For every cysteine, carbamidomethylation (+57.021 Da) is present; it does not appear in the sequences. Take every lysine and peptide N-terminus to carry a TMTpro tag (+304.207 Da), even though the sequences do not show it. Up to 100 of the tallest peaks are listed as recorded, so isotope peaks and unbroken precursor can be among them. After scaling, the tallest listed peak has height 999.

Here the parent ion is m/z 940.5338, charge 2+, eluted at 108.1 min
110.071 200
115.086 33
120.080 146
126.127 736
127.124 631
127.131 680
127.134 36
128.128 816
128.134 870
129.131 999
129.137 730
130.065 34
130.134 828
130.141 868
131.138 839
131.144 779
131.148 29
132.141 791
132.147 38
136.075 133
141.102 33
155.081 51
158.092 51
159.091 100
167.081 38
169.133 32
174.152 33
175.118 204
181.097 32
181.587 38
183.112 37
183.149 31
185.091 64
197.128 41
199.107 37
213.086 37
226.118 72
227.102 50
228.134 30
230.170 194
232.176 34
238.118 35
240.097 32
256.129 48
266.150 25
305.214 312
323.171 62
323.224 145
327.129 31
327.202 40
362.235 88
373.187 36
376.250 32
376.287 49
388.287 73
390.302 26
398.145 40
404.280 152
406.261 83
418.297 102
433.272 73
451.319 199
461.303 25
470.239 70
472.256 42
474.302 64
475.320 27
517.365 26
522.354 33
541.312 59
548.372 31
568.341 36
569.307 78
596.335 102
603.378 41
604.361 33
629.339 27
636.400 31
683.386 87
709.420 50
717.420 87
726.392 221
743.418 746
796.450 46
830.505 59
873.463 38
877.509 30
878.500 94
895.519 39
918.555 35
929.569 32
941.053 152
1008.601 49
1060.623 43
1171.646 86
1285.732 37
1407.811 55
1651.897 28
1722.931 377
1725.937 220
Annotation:
mz,ion
175.12,y1 +R
743.42,y6
1171.65,y10
362.24,b1 +G
433.27,b2 +A
596.34,b3 +Y
709.42,b4 +L
796.45,b5 +S
895.52,b6 +V
1008.60,b7 +L
158.09,y1-NH3
629.34,y5-NH3
726.39,y6-NH3
877.51,b6-H2O
568.34,a3
323.17,int PPQ
373.19,int PQF
470.24,int PPQF
472.26,int PQFV
569.31,int PPQFV
120.08,immonium F
136.08,immonium Y
305.21,cleaved tag
126.13,reporter ion
127.12,reporter ion
127.13,reporter ion
127.13,reporter ion
128.13,reporter ion
128.13,reporter ion
129.13,reporter ion
129.14,reporter ion
130.13,reporter ion
130.14,reporter ion
131.14,reporter ion
131.14,reporter ion
131.15,reporter ion
132.14,reporter ion
132.15,reporter ion
Proposed sequence: GAYLSVLEPPQFVR (prob. 0.99)
Modifications: only the fixed ones
Molecular formula: C82[13C]7H139N19[15N]2O23
Monoisotopic mass: 1879.0528 Da
Mass error: +0.1 ppm
Matched intensity: 75%
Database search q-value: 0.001
Measured neutral mass: 1879.053 Da
Order not shown by the fragments: P9-V13

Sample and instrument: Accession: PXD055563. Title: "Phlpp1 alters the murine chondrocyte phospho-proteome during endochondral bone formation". Species of origin: Mus musculus. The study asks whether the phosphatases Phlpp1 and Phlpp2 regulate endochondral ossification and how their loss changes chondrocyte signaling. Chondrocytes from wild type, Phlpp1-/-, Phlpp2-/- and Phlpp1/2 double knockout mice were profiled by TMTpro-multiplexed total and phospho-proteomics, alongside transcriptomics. Conditions of this sample: material: chondrocytes; extract: total protein (unenriched); fraction: 01. Digestion enzyme: trypsin. Acquired on Orbitrap Fusion Lumos.